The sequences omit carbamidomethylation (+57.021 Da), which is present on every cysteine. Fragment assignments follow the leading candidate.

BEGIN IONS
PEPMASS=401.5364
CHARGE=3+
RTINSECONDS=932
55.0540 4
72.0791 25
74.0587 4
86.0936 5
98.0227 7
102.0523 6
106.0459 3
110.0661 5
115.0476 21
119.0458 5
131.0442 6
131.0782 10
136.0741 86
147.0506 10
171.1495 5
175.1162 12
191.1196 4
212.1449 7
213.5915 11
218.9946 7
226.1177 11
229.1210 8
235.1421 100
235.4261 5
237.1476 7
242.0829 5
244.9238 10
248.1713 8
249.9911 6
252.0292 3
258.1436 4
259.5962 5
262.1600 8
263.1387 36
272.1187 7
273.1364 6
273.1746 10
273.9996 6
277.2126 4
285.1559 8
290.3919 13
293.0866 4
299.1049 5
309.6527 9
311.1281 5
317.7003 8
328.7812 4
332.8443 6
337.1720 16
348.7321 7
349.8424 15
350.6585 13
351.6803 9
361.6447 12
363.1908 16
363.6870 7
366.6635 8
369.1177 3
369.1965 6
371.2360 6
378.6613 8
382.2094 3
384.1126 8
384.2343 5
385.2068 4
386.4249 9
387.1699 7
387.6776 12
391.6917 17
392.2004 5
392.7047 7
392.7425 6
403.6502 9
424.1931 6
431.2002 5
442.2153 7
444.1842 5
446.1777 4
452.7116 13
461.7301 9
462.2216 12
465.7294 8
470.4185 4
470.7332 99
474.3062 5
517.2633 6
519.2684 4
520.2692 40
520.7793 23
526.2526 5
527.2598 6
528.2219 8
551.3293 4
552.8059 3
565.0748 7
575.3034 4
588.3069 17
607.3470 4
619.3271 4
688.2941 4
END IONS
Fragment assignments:
y1 175.12
y4 517.26
y5 588.31
y6^2 363.19
y7^2 391.69
y8^2 442.22
y9^2 470.73
y10^2 520.27
b2 263.14
y3-18 384.23
y9-18^2 461.73
y9-17^2 462.22
a2 235.14
int. VGT 258.14
V immonium 72.08
T immonium 74.06
L/I immonium 86.09
Y immonium 136.07
Top candidate: YVGTGHADLNR
Est. probability: 0.99
Modifications: none | Molecular formula: C51H79N17O17 | Precursor error: +2.8 ppm | Share of listed intensity explained: 46% | Bond coverage: 8 of 10 | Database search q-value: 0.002 | Observed mass: 1201.587 Da

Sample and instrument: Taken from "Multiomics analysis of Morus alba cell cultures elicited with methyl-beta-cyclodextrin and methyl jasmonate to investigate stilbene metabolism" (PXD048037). Origin (species): Morus alba. Recorded for this sample: material: suspension culture cells; extract: total protein, phenol extraction, tryptic digest. Proteins were subjected to digestion with trypsin. Precursors were fragmented using CID; instrument: 6550 iFunnel Q-TOF LC/MS.